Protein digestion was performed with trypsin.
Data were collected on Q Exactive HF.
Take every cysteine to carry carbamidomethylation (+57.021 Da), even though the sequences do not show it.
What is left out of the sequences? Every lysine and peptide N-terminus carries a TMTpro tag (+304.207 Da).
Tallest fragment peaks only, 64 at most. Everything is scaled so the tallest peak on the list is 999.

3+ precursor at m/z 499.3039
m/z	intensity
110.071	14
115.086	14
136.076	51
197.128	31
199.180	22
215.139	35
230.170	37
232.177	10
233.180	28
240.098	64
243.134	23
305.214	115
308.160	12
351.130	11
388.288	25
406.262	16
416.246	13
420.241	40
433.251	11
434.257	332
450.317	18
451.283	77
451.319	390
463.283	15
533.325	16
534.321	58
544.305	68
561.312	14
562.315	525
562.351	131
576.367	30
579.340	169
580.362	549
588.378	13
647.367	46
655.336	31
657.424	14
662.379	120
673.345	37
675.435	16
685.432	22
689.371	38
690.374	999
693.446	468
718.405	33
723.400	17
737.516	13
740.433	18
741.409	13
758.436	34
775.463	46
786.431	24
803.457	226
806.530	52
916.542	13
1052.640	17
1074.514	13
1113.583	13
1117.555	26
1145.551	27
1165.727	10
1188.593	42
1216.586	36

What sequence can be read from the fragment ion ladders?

For the precursor at m/z 499.3039 in charge state 3+, the neutral mass is 1494.890 Da.

y ladder as read from the C-terminus, with water plus a proton (19.018) as the base:
y1 451.319: +432.301 = K(+304.21)
y2 580.362: +129.043 = E
y3 693.446: +113.084 = L/I
y4 806.530: +113.084 = L/I
Last y -> MH+ (whole peptide): 689.37 = a stretch that the mass alone does not identify

b ions read from the N-terminal end; the starting point is a proton (1.007):
b1 434.257: +433.250 = E with the terminal +304.21
b2 562.315: +128.058 = Q
b3 690.374: +128.059 = Q
b4 803.457: +113.083 = L/I
b5 916.542: +113.085 = L/I
MH+ less water exceeds the last b ion by 561.34, corresponding to a mass that would fit E + K(+304.21)

Peptide matched to the spectrum: EQQILEK, computed mass 1494.890 Da. The masses do not tell L from I, so that choice is not read from the ladders.

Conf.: 99%
Marked peaks: 215.139 = internal-LE-CO, 243.134 = internal-LE, 305.214 = cleaved tag, 406.262 = a1, 434.257 = b1, 451.319 = y1, 534.321 = a2, 544.305 = b2-H2O, 562.315 = b2, 562.351 = y2-H2O, 580.362 = y2, 662.379 = a3, 673.345 = b3-NH3, 675.435 = y3-H2O, 690.374 = b3, 693.446 = y3, 775.463 = a4, 786.431 = b4-NH3, 803.457 = b4, 806.530 = y4, 916.542 = b5